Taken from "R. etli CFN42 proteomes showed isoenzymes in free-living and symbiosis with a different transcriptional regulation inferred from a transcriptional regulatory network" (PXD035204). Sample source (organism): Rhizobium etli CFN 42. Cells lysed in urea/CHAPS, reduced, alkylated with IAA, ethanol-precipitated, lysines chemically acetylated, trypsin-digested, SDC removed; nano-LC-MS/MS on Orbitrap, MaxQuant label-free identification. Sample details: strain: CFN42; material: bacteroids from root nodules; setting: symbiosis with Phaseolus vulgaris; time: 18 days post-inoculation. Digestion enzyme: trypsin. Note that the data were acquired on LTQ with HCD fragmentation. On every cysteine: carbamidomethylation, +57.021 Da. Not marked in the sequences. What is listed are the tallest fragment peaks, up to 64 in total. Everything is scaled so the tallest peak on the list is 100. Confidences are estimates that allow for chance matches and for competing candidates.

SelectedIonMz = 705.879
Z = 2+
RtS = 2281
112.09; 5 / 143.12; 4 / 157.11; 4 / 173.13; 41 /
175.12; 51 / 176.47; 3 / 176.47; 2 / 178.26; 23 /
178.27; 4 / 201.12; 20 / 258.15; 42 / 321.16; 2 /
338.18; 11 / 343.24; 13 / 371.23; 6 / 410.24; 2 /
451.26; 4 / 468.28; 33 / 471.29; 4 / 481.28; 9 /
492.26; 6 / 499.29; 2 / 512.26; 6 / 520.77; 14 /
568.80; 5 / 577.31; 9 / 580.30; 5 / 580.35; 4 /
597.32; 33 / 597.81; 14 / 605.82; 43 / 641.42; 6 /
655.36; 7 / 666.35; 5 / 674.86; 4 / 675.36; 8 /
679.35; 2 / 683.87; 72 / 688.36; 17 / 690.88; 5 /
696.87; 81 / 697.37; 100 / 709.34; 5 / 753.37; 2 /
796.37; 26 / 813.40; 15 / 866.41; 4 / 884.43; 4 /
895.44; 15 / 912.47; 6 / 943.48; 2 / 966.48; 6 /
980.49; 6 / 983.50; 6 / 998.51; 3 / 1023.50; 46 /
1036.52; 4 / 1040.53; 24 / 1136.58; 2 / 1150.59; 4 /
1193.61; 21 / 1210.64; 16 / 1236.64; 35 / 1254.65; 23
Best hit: TVGIGAVSEEHRR
P(correct): 99%
Modified residues: none | Formula: C58H99N21O20 | Calculated mass: 1409.7375 Da | From protein: Probable aminopeptidase P protein (RHE_CH02827, Q2K6E1) | Protein's organism: Rhizobium etli | Order not shown by the fragments: S8-E10, H11-R12
Annotation:
112.09: imm R-NH3
157.11: y1-H2O
173.13: a2
175.12: y1
201.12: b2
258.15: b3
343.24: a4
371.23: b4
410.24: b5-H2O
451.26: y3-NH3
468.28: y3
471.29: a6
481.28: b6-H2O
492.26: y8++
499.29: b6
512.26: y9-NH3++
520.77: y9++
568.80: y10-NH3++
577.31: y10++
580.30: y4-NH3
580.35: b7-H2O
605.82: y11++
655.36: y12++
696.87: parent-H2O++
697.37: parent-NH3++
709.34: y5-NH3
796.37: y6-NH3
813.40: y6
895.44: y7-NH3
912.47: y7
943.48: b10
966.48: y8-NH3
983.50: y8
1023.50: y9-NH3
1040.53: y9
1136.58: y10-NH3
1193.61: y11-NH3
1210.64: y11
1236.64: b12